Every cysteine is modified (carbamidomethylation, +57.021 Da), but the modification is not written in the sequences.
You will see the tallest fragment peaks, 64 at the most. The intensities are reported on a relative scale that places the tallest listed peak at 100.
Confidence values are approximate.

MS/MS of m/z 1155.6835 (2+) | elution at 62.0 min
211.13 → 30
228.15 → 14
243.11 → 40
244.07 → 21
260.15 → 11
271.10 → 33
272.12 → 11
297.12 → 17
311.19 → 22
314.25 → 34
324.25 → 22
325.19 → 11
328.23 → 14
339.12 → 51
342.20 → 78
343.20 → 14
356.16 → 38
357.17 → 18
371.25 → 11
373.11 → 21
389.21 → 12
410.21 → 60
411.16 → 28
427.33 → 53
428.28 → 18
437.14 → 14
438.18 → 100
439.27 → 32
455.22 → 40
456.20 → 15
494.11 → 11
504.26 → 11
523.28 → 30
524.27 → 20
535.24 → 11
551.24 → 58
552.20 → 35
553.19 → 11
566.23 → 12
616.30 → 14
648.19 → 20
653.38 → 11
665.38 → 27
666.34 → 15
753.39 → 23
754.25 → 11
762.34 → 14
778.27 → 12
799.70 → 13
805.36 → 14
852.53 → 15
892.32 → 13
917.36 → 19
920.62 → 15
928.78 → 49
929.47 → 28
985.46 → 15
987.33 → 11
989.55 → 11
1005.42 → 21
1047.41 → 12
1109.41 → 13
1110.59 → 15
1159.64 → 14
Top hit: VGNALPLINIPVGTVVHNIELK (firm, 99%)
PTMs: none; Formula: C106H180N28O29; Calculated monoisotopic mass: 2309.3471 Da; Error: +2.3 ppm; Matched intensity: 37%; Protein's organism: Bacillus subtilis; Observed mass: 2309.352 Da
Fragment matches: a3 (243.11) | y2 (260.15) | b3 (271.10) | b4 (342.20) | y3 (389.21) | b5-H2O (437.14) | b5-NH3 (438.18) | b5-NH3 isotope (439.27) | b5 (455.22) | b5 isotope (456.20) | b6-NH3 (535.24) | y5 (616.30) | y12^2 (653.38) | b7 (665.38) | b7 isotope (666.34) | y6 (753.39) | y6 isotope (754.25) | y7 (852.53) | y17^2 (928.78)

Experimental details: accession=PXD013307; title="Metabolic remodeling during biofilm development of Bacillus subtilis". This sample is of Bacillus subtilis subsp. subtilis NCIB 3610 = ATCC 6051 = DSM 10 origin. Experimental condition: strain: NCIB 3610; material: pellicle biofilm cells; time: 28 h. The proteins underwent trypsin digestion. Fragmentation was done with HCD. Fragment m/z values are accurate only to about 0.5.